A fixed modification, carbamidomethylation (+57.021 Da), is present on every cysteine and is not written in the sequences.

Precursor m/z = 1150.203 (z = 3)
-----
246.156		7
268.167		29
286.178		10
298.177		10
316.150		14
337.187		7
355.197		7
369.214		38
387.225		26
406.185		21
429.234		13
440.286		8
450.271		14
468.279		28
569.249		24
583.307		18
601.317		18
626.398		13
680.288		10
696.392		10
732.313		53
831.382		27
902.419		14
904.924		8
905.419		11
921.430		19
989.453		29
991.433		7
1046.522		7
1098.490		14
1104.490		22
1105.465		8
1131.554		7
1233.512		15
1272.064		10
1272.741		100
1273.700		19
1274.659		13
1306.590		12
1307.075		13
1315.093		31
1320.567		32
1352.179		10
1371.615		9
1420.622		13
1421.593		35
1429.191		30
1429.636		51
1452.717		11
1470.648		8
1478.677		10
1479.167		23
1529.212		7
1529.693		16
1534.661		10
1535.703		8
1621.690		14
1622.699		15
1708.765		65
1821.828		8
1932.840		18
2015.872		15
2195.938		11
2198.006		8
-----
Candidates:
1) ATLTVDKSSSTAYM(+15.99)QLNSLTSEDSAVYYCAR - confident
Modified residues: oxidation on M14 | Calculated monoisotopic mass: 3447.5810 Da | Intensity explained: 43% | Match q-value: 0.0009 | Residues the ladder does not order: A1-L3, V5-D6, K7-N17, A30-R31
Matched peaks:
mz,ion
246.156,y2
268.167,b3-H2O
286.178,b3
316.150,int(TVD)
369.214,b4-H2O
387.225,b4
406.185,y3
429.234,int(LTVD)
468.279,b5-H2O
569.249,y4
583.307,b6-H2O
601.317,b6
732.313,y5
831.382,y6
902.419,y7
989.453,y8
1104.490,y9
1233.512,y10
1320.567,y11
1421.593,y12
1534.661,y13
1621.690,y14
1622.699,y14 13C

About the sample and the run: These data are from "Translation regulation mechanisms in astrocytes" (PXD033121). Species: Mus musculus. The proteins had been digested by trypsin. For these measurements the instrument was Q Exactive HF and fragmentation was done by HCD.